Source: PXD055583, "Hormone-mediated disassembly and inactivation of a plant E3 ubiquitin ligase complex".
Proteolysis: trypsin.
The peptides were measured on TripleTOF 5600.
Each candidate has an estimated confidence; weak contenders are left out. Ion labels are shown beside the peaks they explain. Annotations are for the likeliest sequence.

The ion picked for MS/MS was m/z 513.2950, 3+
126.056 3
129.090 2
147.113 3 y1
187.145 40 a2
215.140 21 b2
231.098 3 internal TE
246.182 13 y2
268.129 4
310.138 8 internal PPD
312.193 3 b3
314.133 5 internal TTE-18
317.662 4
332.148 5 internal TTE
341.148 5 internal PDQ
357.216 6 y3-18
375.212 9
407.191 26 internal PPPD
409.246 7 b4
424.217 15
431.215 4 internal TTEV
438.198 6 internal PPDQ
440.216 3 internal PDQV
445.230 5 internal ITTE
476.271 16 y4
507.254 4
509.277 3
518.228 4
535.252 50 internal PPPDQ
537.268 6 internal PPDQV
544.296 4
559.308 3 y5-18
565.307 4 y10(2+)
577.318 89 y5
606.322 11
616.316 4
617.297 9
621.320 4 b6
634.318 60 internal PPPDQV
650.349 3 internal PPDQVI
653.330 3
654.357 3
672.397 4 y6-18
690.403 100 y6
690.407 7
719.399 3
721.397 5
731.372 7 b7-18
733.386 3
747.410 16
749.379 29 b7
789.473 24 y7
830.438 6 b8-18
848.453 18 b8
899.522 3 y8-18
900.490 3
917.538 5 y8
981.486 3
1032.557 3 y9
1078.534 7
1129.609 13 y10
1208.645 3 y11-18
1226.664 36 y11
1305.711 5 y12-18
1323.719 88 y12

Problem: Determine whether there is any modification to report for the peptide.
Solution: No modifications to list.

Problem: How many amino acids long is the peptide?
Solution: 14 amino acid residues.

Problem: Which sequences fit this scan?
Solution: TLPPPDQVITTEVK
Match confidence: very strong